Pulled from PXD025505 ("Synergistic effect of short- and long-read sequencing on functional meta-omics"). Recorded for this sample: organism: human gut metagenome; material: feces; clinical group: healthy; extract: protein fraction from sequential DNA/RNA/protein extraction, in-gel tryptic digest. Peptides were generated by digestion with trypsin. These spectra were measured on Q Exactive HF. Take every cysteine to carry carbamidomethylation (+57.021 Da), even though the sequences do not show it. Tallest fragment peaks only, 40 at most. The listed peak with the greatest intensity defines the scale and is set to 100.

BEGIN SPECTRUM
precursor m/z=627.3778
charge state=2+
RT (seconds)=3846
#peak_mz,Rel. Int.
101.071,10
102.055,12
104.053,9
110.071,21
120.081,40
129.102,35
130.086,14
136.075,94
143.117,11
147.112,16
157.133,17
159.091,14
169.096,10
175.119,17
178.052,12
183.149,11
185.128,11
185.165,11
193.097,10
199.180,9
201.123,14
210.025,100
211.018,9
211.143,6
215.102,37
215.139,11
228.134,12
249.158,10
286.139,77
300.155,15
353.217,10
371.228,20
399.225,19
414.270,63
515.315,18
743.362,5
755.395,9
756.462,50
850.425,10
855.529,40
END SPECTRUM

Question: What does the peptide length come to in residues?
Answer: Number of residues: 13.

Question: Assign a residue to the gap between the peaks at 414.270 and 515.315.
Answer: The separation is 101.045, consistent with threonine (T) at residue mass 101.048.

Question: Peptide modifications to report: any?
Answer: Modifications to report: none.

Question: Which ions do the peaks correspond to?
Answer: 147.112 y1 +K, 414.270 y4 +PGL, 515.315 y5 +T, 756.462 y8 +GAI, 855.529 y9 +V, 215.102 b2 +VD, 286.139 b3 +A, 399.225 b4 +I, 129.102 y1-18, 130.086 y1-17, 371.228 a4, 228.134 int VGA, 300.155 int DAI

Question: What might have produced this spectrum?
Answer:
1) VDAIVGAITPGLK (almost certain)

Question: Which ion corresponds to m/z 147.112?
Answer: m/z 147.112 represents y1, namely the last residue (K), charge 1+.